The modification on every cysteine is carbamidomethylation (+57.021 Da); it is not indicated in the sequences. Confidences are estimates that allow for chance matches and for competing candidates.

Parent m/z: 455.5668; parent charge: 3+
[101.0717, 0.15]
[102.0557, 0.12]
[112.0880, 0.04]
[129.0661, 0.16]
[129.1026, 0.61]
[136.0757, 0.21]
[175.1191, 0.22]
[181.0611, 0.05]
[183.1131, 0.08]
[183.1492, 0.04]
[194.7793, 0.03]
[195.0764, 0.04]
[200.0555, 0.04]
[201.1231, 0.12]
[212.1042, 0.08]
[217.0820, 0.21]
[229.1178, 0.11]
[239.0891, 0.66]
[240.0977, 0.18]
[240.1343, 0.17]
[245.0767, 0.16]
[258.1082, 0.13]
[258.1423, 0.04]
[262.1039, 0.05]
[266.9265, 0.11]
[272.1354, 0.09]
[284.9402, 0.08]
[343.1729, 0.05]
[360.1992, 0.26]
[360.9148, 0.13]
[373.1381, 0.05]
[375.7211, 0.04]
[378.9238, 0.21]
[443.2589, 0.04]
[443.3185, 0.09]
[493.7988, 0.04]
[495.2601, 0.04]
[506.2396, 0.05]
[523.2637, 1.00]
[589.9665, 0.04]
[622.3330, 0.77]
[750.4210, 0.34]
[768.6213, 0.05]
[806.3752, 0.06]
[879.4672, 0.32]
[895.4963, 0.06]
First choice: LDEQEKVYANR (99%)
PTMs: none
Monoisotopic mass: 1363.6732 Da
Precursor mass error: +3.9 ppm
Matched intensity: 61%
Bonds covered: 7 of 10
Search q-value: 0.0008
Source protein: Glutaconyl-CoA decarboxylase subunit alpha (HMPREF9195_01433, A0AA87TER5)
Peak identities:
* 101.0717 = Q immonium
* 102.0557 = E immonium
* 112.0880 = R-NH3 immonium
* 136.0757 = Y immonium
* 175.1191 = y1+
* 201.1231 = a2+
* 217.0820 = int(DE-CO)
* 229.1178 = b2+
* 240.0977 = int(EQ-H2O)
* 245.0767 = int(DE)
* 258.1082 = int(EQ)
* 272.1354 = y2-NH3+
* 343.1729 = y3-NH3+
* 360.1992 = y3+
* 373.1381 = int(DEQ)
* 375.7211 = y6++
* 495.2601 = y8-H2O++
* 506.2396 = y4-NH3+
* 523.2637 = y4+
* 622.3330 = y5+
* 750.4210 = y6+
* 879.4672 = y7+

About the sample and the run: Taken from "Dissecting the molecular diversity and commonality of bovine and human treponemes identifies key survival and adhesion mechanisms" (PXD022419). Conditions of this sample: material: cell pellet. Proteolysis: trypsin. For these measurements the instrument was Q Exactive.